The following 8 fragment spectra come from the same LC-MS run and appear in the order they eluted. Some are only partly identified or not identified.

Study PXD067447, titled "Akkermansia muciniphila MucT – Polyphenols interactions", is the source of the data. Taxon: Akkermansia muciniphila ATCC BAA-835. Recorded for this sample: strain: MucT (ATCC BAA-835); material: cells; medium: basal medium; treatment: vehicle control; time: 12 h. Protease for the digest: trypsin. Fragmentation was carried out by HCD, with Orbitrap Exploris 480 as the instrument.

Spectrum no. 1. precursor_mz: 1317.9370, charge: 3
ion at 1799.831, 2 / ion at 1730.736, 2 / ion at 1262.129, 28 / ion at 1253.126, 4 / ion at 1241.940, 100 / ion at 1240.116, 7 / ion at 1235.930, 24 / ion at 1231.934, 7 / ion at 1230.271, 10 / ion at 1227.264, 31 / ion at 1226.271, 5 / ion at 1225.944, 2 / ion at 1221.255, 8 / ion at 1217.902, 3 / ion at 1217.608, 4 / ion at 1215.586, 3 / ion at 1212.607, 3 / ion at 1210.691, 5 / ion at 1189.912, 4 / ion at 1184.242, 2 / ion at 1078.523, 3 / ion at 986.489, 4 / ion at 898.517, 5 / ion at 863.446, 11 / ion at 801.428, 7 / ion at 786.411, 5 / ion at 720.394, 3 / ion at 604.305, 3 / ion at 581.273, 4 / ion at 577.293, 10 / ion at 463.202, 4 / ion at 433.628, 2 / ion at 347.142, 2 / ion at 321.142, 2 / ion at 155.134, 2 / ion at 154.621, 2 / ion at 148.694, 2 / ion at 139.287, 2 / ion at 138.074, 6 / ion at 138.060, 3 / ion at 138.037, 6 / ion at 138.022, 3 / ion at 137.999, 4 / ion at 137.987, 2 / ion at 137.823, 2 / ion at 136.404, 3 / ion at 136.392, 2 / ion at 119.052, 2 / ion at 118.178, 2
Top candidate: unidentified

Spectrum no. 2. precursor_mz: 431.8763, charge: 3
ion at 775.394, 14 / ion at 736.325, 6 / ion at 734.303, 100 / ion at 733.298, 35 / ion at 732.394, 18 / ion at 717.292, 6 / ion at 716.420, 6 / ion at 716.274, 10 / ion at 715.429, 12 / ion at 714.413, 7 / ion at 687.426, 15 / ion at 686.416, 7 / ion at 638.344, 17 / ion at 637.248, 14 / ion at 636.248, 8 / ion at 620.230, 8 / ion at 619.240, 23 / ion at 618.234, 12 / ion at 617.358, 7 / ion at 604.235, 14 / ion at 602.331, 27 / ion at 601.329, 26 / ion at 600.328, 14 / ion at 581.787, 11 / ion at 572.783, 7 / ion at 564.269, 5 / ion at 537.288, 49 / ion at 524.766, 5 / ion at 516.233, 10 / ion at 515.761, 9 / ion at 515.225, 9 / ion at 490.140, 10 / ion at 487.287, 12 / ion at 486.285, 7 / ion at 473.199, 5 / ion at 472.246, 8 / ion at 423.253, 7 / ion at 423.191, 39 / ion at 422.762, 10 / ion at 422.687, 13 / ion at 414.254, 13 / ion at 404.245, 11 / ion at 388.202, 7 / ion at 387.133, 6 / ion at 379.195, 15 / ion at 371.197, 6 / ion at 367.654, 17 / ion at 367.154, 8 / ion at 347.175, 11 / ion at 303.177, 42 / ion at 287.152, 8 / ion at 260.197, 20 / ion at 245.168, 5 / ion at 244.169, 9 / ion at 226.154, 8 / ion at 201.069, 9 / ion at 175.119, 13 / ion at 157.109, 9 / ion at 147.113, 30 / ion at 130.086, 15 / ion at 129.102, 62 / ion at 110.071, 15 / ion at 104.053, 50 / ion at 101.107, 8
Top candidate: MNSSVHTPGHAR
Confidence: almost certain
Other candidates: n/a
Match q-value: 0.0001
Source protein: MFS transporter (Amuc_0950, B2UQP7)
Fragment matches: 175.119 y1; 537.288 y5; 775.394 y7; 388.202 y7 2+; 524.766 y10 2+; 581.787 y11 2+; 157.109 y1-H2O; 379.195 y7-H2O 2+; 472.246 y9-H2O 2+; 515.761 y10-H2O 2+; 572.783 y11-H2O 2+; 104.053 imm M; 110.071 imm H

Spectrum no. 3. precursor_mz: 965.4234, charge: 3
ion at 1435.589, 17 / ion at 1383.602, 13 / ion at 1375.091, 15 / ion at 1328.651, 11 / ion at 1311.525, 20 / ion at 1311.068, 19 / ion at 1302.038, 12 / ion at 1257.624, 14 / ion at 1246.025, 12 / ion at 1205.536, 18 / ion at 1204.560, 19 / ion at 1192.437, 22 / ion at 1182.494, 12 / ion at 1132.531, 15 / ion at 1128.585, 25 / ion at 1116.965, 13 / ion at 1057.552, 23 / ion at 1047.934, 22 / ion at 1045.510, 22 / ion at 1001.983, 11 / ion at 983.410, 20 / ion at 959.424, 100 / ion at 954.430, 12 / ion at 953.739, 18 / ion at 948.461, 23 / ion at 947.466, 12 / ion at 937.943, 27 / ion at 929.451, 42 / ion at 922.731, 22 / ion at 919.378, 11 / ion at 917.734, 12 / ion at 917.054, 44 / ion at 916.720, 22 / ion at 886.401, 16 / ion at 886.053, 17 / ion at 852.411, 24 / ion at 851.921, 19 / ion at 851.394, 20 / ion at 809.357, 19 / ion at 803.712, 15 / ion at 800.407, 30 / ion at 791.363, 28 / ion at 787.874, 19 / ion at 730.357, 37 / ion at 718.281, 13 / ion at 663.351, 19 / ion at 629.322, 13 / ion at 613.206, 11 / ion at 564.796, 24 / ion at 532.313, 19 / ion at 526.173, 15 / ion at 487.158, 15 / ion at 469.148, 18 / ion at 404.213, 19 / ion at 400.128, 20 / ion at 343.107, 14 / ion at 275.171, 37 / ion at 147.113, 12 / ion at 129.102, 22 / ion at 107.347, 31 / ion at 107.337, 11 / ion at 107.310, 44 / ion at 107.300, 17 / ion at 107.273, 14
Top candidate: unassigned

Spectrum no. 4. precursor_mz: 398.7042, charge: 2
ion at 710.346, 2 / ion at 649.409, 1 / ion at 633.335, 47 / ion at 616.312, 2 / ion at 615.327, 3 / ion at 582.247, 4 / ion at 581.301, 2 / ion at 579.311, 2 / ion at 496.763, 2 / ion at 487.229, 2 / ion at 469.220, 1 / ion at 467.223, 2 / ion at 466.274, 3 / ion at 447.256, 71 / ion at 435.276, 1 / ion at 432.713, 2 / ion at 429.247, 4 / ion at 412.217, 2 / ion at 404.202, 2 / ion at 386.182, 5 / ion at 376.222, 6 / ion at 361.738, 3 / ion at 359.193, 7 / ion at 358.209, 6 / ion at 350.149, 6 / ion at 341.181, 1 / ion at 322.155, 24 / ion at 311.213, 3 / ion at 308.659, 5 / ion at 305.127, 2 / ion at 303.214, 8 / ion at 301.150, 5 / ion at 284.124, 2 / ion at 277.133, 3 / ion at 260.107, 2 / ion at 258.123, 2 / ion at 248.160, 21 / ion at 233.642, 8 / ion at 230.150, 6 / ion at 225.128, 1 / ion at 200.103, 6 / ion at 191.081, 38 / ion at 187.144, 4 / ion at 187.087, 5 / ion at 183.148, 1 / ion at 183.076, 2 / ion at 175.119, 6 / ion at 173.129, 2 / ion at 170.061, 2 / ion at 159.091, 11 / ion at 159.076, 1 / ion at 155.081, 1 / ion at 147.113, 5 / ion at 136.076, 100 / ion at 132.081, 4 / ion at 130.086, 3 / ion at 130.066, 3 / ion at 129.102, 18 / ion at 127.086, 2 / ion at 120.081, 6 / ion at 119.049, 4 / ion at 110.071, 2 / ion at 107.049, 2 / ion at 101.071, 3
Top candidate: no reliable match

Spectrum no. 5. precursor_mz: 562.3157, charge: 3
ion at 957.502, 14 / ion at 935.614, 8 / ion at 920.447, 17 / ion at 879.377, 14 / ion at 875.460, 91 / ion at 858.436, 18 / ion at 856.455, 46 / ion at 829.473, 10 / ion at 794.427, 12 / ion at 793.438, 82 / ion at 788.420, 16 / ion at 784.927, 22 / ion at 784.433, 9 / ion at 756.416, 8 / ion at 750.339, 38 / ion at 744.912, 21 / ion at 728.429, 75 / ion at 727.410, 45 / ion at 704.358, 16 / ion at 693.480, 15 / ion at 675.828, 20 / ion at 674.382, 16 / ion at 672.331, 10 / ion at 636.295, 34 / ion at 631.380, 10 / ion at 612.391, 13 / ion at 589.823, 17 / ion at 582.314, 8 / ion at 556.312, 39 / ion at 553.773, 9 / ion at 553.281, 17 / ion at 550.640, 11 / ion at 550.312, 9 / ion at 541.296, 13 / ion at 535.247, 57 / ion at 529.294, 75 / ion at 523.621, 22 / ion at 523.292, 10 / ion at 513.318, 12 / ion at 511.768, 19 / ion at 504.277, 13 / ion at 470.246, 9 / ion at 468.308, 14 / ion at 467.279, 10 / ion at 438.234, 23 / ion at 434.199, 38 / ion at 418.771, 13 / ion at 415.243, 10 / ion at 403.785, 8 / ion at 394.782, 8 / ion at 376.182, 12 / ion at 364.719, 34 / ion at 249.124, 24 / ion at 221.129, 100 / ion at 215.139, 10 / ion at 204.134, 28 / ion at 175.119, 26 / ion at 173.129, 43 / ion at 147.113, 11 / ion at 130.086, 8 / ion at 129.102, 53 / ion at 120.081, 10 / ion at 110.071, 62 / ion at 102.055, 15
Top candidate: VPLRVKLENTTGSDR
Confidence: almost certain
Other candidates: n/a
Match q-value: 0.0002
Source protein: Uncharacterized protein (Amuc_1169, B2URA9)
Fragment matches: 175.119 y1; 434.199 y4; 535.247 y5; 636.295 y6; 750.339 y7; 879.377 y8; 744.912 y13 2+; 793.438 y14 2+; 529.294 y14 3+; 693.480 b6; 403.785 b7 2+; 468.308 b8 2+; 784.433 y14-H2O 2+; 784.927 y14-NH3 2+; 394.782 b7-H2O 2+; 556.312 parent-H2O 3+; 102.055 imm E
Apparently also in the isolation window: GVRVTVDETPDKIGAK, 3+, precursor 562.31. Ions: 147.113 y1; 513.318 b5; 631.380 y6; 727.410 b7; 728.429 y7; 829.473 y8; 856.455 b8; 957.502 b9

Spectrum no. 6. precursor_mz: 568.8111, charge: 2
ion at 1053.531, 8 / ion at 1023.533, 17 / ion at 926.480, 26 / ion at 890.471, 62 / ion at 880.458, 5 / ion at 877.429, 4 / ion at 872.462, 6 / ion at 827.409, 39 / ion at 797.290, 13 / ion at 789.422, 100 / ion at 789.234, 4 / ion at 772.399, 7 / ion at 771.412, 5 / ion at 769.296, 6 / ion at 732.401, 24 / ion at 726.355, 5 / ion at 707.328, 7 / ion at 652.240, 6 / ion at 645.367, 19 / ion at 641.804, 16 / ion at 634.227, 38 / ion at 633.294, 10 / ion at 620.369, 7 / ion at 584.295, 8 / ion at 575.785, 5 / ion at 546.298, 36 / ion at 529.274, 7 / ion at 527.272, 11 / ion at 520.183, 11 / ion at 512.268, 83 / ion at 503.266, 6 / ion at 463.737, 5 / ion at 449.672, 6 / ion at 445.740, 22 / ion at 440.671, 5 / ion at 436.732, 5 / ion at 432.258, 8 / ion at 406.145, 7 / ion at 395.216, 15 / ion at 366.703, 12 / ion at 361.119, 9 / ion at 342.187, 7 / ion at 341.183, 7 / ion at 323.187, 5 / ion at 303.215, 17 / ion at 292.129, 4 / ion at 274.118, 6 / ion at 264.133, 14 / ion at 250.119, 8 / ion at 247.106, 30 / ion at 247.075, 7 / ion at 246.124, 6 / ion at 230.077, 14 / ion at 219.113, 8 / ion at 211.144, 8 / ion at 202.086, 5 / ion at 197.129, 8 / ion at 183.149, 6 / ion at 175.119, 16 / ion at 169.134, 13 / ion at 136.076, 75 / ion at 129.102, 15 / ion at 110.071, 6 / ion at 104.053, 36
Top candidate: IPVTMRYEK
Confidence: highly likely
Other candidates: n/a
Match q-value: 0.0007
Source protein: Probable dual-specificity RNA methyltransferase RlmN (rlmN, B2UNF2)
Fragment matches: 726.355 y5; 827.409 y6; 926.480 y7; 463.737 y7 2+; 1023.533 y8; 512.268 y8 2+; 211.144 b2; 129.102 y1-H2O; 503.266 y8-H2O 2+; 183.149 a2; 104.053 imm M; 136.076 imm Y
Apparently also in the isolation window: QYMDNYTGSVNEKR, 3+, precursor 568.93. Ions: 175.119 y1; 292.129 b2; 303.215 y2; 432.258 y3; 546.298 y4; 645.367 y5; 652.240 b5; 732.401 y6; 789.422 y7; 890.471 y8; 1053.531 y9

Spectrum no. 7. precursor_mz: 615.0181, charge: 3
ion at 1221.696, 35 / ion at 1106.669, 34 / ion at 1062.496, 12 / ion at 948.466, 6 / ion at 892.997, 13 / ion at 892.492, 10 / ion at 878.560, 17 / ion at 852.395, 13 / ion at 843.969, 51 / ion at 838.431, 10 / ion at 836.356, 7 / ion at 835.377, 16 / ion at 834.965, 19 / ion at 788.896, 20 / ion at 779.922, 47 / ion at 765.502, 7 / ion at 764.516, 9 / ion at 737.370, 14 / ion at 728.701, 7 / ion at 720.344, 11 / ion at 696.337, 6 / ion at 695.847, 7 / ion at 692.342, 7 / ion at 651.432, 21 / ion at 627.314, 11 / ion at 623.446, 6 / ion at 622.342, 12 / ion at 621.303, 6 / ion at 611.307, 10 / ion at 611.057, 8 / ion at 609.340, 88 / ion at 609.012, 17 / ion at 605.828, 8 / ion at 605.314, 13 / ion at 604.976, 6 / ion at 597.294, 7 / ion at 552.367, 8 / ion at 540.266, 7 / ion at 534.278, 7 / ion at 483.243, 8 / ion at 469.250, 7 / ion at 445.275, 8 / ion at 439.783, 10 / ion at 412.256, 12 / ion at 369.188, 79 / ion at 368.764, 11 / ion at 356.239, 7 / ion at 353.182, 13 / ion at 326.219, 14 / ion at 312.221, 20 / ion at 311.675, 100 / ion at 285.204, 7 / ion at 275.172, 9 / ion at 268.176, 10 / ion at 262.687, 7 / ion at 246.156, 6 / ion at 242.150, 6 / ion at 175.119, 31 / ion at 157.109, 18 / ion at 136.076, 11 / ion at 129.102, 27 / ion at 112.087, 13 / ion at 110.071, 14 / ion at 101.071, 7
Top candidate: RKPVAVINIDDAYGRR
Confidence: almost certain
Other candidates: n/a
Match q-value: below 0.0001
Source protein: UDP-N-acetylmuramoyl-L-alanyl-D-glutamate--2,6-diaminopimelate ligase (murE, B2UPL3)
Fragment matches: 175.119 y1; 622.342 y5; 311.675 y5 2+; 737.370 y6; 369.188 y6 2+; 852.395 y7; 483.243 y8 2+; 540.266 y9 2+; 779.922 y14 2+; 843.969 y15 2+; 285.204 b2; 552.367 b5; 651.432 b6; 326.219 b6 2+; 764.516 b7; 878.560 b8; 439.783 b8 2+; 1106.669 b10; 1221.696 b11; 834.965 b15 2+; 157.109 y1-H2O; 534.278 y4-NH3; 605.314 y5-NH3; 720.344 y6-NH3; 835.377 y7-NH3; 1062.496 y9-NH3; 268.176 b2-NH3; 609.012 parent-H2O 3+; 609.340 parent-NH3 3+; 112.087 imm R-NH3; 136.076 imm Y

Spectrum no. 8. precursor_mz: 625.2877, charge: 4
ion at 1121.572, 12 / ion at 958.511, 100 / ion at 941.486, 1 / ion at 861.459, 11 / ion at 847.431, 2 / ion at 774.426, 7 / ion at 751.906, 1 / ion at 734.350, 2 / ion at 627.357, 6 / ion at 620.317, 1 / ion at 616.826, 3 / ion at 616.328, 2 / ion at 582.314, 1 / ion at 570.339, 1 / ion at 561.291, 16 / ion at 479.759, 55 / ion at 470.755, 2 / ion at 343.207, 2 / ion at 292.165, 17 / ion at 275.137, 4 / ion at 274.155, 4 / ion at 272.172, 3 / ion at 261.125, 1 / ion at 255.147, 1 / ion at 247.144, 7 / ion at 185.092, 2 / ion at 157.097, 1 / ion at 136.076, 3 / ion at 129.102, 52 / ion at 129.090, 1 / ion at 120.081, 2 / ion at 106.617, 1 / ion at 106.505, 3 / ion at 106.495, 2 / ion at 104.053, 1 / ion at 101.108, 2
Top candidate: unknown
Part of the spectrum fits: KYPSFGNLAPR, 2+, precursor 625.34. Ions: 272.172 y2; 292.165 b2; 343.207 y3; 570.339 y5; 627.357 y6; 774.426 y7; 861.459 y8; 958.511 y9; 1121.572 y10